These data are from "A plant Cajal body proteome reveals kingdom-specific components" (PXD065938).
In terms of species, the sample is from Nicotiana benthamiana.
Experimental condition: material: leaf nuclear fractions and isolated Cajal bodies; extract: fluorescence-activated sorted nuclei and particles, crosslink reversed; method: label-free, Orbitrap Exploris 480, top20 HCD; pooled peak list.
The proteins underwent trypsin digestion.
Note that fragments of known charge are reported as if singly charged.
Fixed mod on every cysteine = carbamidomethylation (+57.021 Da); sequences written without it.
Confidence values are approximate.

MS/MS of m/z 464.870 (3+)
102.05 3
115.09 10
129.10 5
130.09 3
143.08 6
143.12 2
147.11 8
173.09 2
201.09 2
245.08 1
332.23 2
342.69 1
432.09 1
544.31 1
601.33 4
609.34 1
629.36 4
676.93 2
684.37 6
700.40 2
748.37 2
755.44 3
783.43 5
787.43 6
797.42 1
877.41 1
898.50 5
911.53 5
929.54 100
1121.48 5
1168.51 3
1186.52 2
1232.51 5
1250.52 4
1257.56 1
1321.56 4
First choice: AAEDEEM[Oxidation]GPDGKK
Est. probability: 0.99
Chemical formula: C55H89N15O25S
Theoretical neutral mass: 1391.5875 Da
Bonds covered: 9 of 12
Observed mass: 1391.588 Da
Order taken from the database: D4-E5, P9-D10, G11-K12
Fragment matches:
102.05 3 imm. E
115.09 10 a(2)
129.10 5 y(1)-H2O
130.09 3 y(1)-NH3
143.08 6 b(2)
143.12 2 none
147.11 8 y(1)
173.09 2 none
201.09 2 none
245.08 1 none
332.23 2 y(3)
342.69 1 none
432.09 1 none
544.31 1 y(5)
601.33 4 y(6)
609.34 1 none
629.36 4 none
676.93 2 none
684.37 6 y(7)-CH4SO
700.40 2 none
748.37 2 y(7)
755.44 3 none
783.43 5 none
787.43 6 none
797.42 1 none
877.41 1 y(8)
898.50 5 none
911.53 5 none
929.54 100 none
1121.48 5 y(10)
1168.51 3 none
1186.52 2 y(11)-CH4SO
1232.51 5 y(11)-H2O
1250.52 4 y(11)
1257.56 1 y(12)-CH4SO
1321.56 4 y(12)